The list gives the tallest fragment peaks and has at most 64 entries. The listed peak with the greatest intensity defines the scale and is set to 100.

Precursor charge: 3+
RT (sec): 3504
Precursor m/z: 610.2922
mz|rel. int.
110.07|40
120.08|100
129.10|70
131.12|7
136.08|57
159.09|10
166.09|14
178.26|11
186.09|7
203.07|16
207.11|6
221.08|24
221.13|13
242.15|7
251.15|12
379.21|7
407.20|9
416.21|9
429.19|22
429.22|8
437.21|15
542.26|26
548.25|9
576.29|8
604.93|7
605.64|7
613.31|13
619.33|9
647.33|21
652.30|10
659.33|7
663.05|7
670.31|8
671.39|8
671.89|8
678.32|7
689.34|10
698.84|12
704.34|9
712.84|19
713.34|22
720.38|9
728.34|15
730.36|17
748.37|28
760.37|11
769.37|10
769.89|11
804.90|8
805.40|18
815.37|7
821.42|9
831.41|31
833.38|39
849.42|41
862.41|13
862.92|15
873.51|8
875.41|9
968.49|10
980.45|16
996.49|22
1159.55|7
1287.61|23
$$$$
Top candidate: ANSRFATTFYQHLADS
Certainty: near certain, 99%
Modifications: none; Formula: C81H117N23O26; Calculated mass: 1827.8540 Da; Matched intensity: 69%; Protein: Antithrombin-III (SERPINC1, P01008); Measured neutral mass: 1827.855 Da; Residues whose order the peaks leave open: A1-N2, S3-R4
Fragment matches:
* 120.08 = imm. F
* 136.08 = imm. Y
* 849.42 = b8
* 110.07 = imm. H
* 833.38 = y7
* 831.41 = b8-H2O
* 748.37 = b7
* 542.26 = y5
* 221.08 = y2
* 1287.61 = b11
* 996.49 = b9
* 713.34 = b12++ isotope
* 429.19 = internal YQH
* 647.33 = b6
* 712.84 = b12++
* 730.36 = b7-H2O
* 203.07 = y2-H2O
* 980.45 = y8
* 437.21 = internal HLAD
* 862.92 = b15++ isotope
* 862.41 = b15++
* 251.15 = internal HL
* 760.37 = b13-H2O++
* 769.37 = b13++
* 652.30 = y6-H2O
* 720.38 = a7
* 619.33 = a6
* 416.21 = b8-H2O++
* 804.90 = b14++
* 429.22 = b4
* 670.31 = y6
* 576.29 = b5
* 1159.55 = b10
* 186.09 = b2
* 379.21 = internal QHL
* 815.37 = y7-H2O

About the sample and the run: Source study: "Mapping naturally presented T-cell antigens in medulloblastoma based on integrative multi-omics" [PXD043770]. In terms of species, the sample is from Homo sapiens. Experimental condition: material: brain tumor tissue; clinical group: medulloblastoma; extract: HLA class II immunoprecipitation (Tü39 and L243). No protease digestion was performed before the peptides were measured. The instrument in this experiment was Orbitrap Fusion Lumos; ions were fragmented by HCD.